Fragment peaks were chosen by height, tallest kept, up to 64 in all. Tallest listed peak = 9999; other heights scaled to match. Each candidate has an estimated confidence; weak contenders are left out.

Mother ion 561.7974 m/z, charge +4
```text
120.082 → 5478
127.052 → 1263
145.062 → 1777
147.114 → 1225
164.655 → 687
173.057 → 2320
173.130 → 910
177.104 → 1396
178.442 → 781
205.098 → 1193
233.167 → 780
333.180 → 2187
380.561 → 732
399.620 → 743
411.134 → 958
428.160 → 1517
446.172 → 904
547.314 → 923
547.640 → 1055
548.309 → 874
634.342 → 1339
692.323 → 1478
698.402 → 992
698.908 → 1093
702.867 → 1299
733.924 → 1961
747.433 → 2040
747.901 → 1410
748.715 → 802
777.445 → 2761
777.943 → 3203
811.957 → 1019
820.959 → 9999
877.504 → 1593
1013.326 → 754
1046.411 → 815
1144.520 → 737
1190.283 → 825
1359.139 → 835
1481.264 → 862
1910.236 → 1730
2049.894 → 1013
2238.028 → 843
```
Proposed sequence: DGNGFISSAELRHLLSTLGEK (0.99)
PTMs: none
Intensity explained: 65%
Backbone bonds with an ion: 11 of 20
Protein match: Myosin-2 essential light chain isoform X1 (LOC113506308, A0A7E5WVS6)
Taxon: Trichoplusia ni
Fragment ions: {"imm. F": 120.08, "a2": 145.06, "y1": 147.11, "b2": 173.06, "int(GF-CO)": 177.10, "int(GF)": 205.10, "y3": 333.18, "y5": 547.31, "y15^3+": 547.64, "y6": 634.34, "y12^2+": 698.40, "y12^2+ isotope": 698.91, "y13^2+": 733.92, "y7": 747.43, "y14^2+": 777.45, "y14^2+ isotope": 777.94, "y15-H2O^2+": 811.96, "y15^2+": 820.96, "y16^2+": 877.50}

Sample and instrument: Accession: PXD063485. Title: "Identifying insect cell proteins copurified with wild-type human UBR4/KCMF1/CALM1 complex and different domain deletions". The sample was taken from Trichoplusia ni. Sample conditions: strain: High Five cells; material: purified recombinant human UBR4/KCMF1/CALM1 complex with copurified insect proteins; extract: HisTrap affinity and size-exclusion purification. Peptides were generated by digestion with trypsin. Data were collected with HCD fragmentation on Orbitrap Exploris 480.